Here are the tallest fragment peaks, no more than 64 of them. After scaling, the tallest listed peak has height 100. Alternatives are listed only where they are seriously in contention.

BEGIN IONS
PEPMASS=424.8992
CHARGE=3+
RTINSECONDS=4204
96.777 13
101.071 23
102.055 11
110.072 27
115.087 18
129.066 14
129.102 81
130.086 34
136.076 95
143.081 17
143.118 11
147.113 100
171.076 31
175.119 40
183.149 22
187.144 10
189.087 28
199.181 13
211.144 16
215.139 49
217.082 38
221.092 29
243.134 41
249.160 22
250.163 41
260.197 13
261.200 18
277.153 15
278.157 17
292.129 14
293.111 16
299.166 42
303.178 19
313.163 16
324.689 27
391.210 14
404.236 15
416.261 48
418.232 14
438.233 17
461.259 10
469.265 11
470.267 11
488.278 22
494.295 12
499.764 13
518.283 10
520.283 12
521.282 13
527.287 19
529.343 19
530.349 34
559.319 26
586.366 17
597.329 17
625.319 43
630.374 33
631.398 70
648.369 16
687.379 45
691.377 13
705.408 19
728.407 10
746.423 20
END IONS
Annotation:
Q immonium: 101.071
H immonium: 110.072
y1-H2O: 129.102
y1-NH3: 130.086
Y immonium: 136.076
y1: 147.113
b5++: 313.163
y5++: 324.689
b3: 391.210
b7++: 418.232
y3: 438.233
b8++: 499.764
a5: 597.329
b5: 625.319
y5: 648.369
What it could be:
1. SRFPHPIYQK (probable)
Modifications: none
Elemental formula: C60H89N17O14
Precursor error: -1.3 ppm
Backbone bonds with an ion: 5 of 9
Neutral mass: 1271.676 Da
Peptide ends: one end was not made by the enzyme
Stretches of unproven order: S1-F3, P4-H5, P6-I7

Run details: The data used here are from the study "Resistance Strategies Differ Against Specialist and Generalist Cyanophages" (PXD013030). Experimental condition: organism: Synechococcus; treatment: cyanophage infection. Enzyme: trypsin. Acquisition details: instrument Q Exactive, fragmentation HCD.